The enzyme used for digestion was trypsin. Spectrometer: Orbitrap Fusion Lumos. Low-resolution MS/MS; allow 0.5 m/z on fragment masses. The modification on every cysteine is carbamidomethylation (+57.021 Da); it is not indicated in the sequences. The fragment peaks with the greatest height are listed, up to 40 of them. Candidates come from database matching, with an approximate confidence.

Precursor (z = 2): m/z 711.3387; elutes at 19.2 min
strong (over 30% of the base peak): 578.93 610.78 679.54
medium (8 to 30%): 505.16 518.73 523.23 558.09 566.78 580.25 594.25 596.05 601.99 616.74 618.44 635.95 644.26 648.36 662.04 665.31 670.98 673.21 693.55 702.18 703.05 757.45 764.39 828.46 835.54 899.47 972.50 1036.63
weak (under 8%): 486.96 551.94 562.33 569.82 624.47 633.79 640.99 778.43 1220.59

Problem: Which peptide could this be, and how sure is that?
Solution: SNPSHAALHNAM(ox)R - 99%

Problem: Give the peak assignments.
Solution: 505.16 = b5-H2O, 518.73 = y9 2+, 523.23 = b5, 562.33 = y10 2+, 594.25 = b6, 601.99 = y11-H2O 2+, 610.78 = y11 2+, 624.47 = b12 2+, 644.26 = y5, 648.36 = b7-NH3, 665.31 = b7, 702.18 = precursor-H2O 2+, 757.45 = y6, 778.43 = b8, 828.46 = y7, 899.47 = y8, 1036.63 = y9, 1220.59 = y11

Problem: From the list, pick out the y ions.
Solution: y5, y6, y7, y8, y9, y10 and y11.

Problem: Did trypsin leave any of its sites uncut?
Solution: Missed sites: 0.

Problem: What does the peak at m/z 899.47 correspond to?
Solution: m/z 899.47 is assigned as y8, that is, the last 8 residues (AALHNAMR), charge 1+.